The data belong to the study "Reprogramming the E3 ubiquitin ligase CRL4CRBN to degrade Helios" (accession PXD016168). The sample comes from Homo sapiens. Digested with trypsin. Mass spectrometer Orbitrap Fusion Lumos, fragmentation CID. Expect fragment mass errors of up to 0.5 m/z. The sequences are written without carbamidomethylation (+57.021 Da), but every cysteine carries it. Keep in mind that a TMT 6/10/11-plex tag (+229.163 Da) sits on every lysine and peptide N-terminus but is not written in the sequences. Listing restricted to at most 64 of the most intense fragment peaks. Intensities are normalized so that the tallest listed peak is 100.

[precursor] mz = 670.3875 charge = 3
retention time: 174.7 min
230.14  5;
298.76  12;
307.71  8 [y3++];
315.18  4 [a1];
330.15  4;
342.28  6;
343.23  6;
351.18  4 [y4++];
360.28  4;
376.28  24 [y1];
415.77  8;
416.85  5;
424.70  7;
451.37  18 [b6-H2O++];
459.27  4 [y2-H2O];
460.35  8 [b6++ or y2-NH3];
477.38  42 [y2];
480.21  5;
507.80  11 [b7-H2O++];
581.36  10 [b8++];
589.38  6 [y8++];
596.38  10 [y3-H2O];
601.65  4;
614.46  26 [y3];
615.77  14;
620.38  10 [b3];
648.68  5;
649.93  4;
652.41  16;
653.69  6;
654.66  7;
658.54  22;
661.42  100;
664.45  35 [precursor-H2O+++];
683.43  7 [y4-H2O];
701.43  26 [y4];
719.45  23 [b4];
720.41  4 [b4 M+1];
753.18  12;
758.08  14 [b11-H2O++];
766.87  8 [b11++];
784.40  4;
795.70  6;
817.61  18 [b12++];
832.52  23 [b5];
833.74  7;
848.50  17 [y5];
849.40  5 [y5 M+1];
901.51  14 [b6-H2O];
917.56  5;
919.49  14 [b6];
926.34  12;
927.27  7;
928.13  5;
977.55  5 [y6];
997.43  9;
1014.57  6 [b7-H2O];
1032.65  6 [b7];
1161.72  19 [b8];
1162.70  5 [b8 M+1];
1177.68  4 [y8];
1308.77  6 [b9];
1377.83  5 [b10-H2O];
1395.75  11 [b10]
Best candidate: LYNVISLEFSHTK, probability 0.99
PTMs: only the fixed ones
Formula: C88[13C]8H151N19[15N]2O25
Calculated mass: 2008.1399 Da
Cleavages seen: 10 of 12
Protein: Lysine-specific demethylase 2B (KDM2B, Q8NHM5)
Residues: 170-182
Species: Homo sapiens